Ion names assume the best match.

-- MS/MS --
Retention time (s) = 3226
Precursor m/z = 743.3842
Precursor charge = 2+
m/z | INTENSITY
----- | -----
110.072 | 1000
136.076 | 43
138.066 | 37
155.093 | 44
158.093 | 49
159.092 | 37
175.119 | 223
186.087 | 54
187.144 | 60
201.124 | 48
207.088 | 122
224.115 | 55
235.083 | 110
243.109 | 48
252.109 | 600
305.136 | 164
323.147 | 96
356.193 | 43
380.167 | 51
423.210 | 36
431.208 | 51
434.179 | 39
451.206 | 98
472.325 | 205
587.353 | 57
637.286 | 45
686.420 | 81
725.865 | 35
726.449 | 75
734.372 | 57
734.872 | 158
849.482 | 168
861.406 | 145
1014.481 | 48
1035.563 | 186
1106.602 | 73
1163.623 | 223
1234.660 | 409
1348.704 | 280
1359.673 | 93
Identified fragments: 175.119 (y(1)) | 472.325 (y(4)) | 587.353 (y(5)) | 686.420 (y(6)) | 849.482 (y(7)) | 1035.563 (y(8)) | 1106.602 (y(9)) | 1163.623 (y(10)) | 1234.660 (y(11)) | 1348.704 (y(12)) | 252.109 (b(2)) | 323.147 (b(3)) | 380.167 (b(4)) | 451.206 (b(5)) | 637.286 (b(6)) | 158.093 (y(1)-NH3) | 235.083 (b(2)-NH3) | 305.136 (b(3)-H2O) | 434.179 (b(5)-NH3) | 224.115 (a(2)) | 423.210 (a(5)) | 734.872 (prec-NH3²⁺) | 186.087 (internal-NA) | 243.109 (internal-NAG) | 110.072 (immonium H) | 136.076 (immonium Y) | 159.092 (immonium W)
Best hit: HNAGAWYVDLLAR (prob. 99%)
Mods: none
Molecular formula: C68H100N20O18
Mass error: +0.9 ppm
Share of listed intensity explained: 84%
Backbone bonds with an ion: 10 of 12
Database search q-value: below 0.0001
Protein match: Peptidyl-tRNA hydrolase (pth, Q7N5A1)
Position in protein: 22-34
Precursor neutral mass: 1484.754 Da

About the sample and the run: organism=Photorhabdus laumondii. Proteolysis: trypsin. Source instrument: Q Exactive.